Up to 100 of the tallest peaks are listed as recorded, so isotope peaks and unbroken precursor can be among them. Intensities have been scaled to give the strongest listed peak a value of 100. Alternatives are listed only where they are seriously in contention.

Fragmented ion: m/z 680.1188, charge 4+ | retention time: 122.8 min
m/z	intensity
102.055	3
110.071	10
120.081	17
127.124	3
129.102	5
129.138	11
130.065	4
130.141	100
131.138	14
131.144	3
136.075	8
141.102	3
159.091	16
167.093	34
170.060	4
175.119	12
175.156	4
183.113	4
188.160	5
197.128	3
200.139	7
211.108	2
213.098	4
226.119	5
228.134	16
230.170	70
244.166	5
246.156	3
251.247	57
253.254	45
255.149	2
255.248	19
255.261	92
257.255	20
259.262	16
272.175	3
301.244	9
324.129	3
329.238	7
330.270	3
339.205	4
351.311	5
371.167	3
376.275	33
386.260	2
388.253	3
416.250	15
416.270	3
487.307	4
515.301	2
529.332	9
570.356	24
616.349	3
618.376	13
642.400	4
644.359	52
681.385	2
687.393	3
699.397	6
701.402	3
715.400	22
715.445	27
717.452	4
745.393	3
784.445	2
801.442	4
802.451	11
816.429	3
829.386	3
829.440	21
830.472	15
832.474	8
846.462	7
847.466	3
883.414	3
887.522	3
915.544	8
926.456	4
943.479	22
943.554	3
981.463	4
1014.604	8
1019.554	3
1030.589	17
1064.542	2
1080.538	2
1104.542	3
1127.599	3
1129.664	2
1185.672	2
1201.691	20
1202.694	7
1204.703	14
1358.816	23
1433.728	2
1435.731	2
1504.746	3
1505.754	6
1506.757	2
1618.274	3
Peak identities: y1 +K[TMT6plex] (376.275) | y2 +H[Carbamidomethyl] (570.356) | y3 +E (699.397) | y4 +F (846.462) | y6 +EE (1104.542) | b1 +[TMT6plex]-W (416.250) | b2 +L (529.332) | b3 +D (644.359) | b4 +A (715.400) | b5 +N (829.440) | b6 +N (943.479) | b8 +LA (1127.599) | y3-H2O (681.385) | b6-NH3 (926.456) | a1 (388.253) | a5 (801.442) | int(EK[TMT6plex]E) (616.349) | int(EK[TMT6plex]EE) (745.393) | Imm-E (102.055) | Imm-H (110.071) | Imm-F (120.081) | Imm-W (159.091) | cleaved tag (230.170) | reporter (127.124) | reporter (129.138) | reporter (130.141) | reporter (131.138) | reporter (131.144) | y4+i (847.466)
Call: [TMT6plex]-WLDANNLAEK[TMT6plex]EEFEH[Carbamidomethyl]K[TMT6plex] (prob. 0.90)
Precursor error: +1.2 ppm | Explained intensity: 42% | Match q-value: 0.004 | Precursor neutral mass: 2716.446 Da | Stretches of unproven order: L7-A8, E9-K10

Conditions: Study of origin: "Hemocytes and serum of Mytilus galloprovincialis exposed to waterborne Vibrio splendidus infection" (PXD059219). Origin (species): Mytilus galloprovincialis. Sample details: run type: fraction series; material: hemocytes; tmt mix: 5 control and 5 Vibrio splendidus infected pools; fraction: high pH fraction 5. The sample was digested using trypsin. Acquired on LTQ Orbitrap Elite.